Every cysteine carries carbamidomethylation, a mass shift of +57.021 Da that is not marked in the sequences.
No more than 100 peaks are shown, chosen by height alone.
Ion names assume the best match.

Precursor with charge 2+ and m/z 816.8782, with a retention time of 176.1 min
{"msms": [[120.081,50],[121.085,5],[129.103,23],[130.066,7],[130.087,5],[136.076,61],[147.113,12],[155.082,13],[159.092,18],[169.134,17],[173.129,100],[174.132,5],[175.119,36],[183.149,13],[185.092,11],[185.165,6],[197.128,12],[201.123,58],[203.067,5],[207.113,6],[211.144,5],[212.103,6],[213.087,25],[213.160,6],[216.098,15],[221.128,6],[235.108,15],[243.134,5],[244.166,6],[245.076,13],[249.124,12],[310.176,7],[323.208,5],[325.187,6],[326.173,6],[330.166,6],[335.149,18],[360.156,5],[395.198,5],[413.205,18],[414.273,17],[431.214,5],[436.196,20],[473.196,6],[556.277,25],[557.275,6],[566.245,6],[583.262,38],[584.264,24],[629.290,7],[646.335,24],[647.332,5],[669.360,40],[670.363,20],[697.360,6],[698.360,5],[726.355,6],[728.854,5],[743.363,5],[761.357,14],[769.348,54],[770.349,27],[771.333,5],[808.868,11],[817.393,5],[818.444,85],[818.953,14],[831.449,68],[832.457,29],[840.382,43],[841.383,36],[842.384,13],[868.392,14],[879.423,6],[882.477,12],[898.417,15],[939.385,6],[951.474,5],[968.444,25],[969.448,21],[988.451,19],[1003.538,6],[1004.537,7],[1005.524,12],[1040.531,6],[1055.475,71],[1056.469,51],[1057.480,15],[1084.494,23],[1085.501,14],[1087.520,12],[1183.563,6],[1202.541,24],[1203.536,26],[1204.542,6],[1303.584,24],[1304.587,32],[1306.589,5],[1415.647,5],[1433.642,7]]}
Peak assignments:
| m/z | ion |
|---|---|
| 175.119 | y1 +R |
| 335.149 | y2 +C |
| 436.196 | y3 +T |
| 583.262 | y4 +F |
| 769.348 | y5 +W |
| 840.382 | y6 +A |
| 968.444 | y7 +Q |
| 1055.475 | y8 +S |
| 1202.541 | y9 +F |
| 1303.584 | y10 +T |
| 201.123 | b2 +SL |
| 330.166 | b3 +Q[Deamidated] |
| 431.214 | b4 +T |
| 566.245 | y4-NH3 |
| 413.205 | b4-H2O |
| 173.129 | a2 |
| 207.113 | FS-CO internal |
| 216.098 | SQ internal |
| 221.128 | TF-CO internal |
| 235.108 | FS internal |
| 243.134 | LQ[Deamidated] internal |
| 249.124 | TF internal |
| 120.081 | immonium F |
| 159.092 | immonium W |
| 121.085 | immonium F+i |
| 174.132 | a2+i |
| 584.264 | y4+i |
| 770.349 | y5+i |
| 841.383 | y6+i |
| 842.384 | y6+2i |
| 969.448 | y7+i |
| 1056.469 | y8+i |
| 1057.480 | y8+2i |
| 1203.536 | y9+i |
| 1204.542 | y9+2i |
| 1304.587 | y10+i |
Ranked matches:
  SLQ[Deamidated]TFSQAWFTCR	0.99
Elemental formula: C73H105N19O22S; Error: +1.0 ppm; Intensity explained: 52%; Bond coverage: 11 of 12; Protein match: Bone marrow proteoglycan (PRG2, P13727); Taxon: Homo sapiens; Residues whose order the peaks leave open: S1-L2

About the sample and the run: This one is from Homo sapiens. Digest: trypsin. For these spectra the fragmentation method was HCD.